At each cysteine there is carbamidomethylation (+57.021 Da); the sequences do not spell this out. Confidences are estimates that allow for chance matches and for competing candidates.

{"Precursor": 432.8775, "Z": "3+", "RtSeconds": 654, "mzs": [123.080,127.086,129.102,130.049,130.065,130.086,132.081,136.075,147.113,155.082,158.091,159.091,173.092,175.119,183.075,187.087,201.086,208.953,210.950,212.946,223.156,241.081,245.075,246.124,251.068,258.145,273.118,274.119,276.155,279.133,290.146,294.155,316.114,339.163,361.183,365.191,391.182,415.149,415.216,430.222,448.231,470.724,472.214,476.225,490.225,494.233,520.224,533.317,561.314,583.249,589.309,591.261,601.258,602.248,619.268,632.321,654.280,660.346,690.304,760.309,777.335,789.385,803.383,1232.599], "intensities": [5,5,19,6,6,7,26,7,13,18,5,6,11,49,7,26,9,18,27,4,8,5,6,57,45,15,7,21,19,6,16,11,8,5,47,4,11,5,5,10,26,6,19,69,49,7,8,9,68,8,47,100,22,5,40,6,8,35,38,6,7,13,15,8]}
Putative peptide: EAK[Formyl]HIAEEADR [85%]
Modifications: formylation on K3
Theoretical neutral mass: 1295.6106 Da
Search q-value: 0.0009
Neutral mass: 1295.611 Da
Fragment ions: 158.091: y1-NH3 | 173.092: a2 | 175.119: y1 | 183.075: b2-H2O | 201.086: b2 | 273.118: y2-NH3 | 290.146: y2 | 294.155: internal K[Formyl]H | 316.114: internal EAD | 339.163: b3-H2O | 361.183: y3 | 365.191: internal AK[Formyl]H | 470.724: y8++ | 472.214: y4-H2O | 476.225: b4-H2O | 490.225: y4 | 494.233: b4 | 589.309: b5-H2O | 601.258: y5-H2O | 602.248: y5-NH3 | 619.268: y5 | 660.346: b6-H2O | 690.304: y6 | 789.385: b7-H2O | 803.383: y7

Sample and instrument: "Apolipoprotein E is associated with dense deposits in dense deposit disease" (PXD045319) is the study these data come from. Organism(s): Homo sapiens. Recorded for this sample: material: laser-microdissected glomeruli (FFPE kidney biopsy). Proteins were proteolysed with trypsin.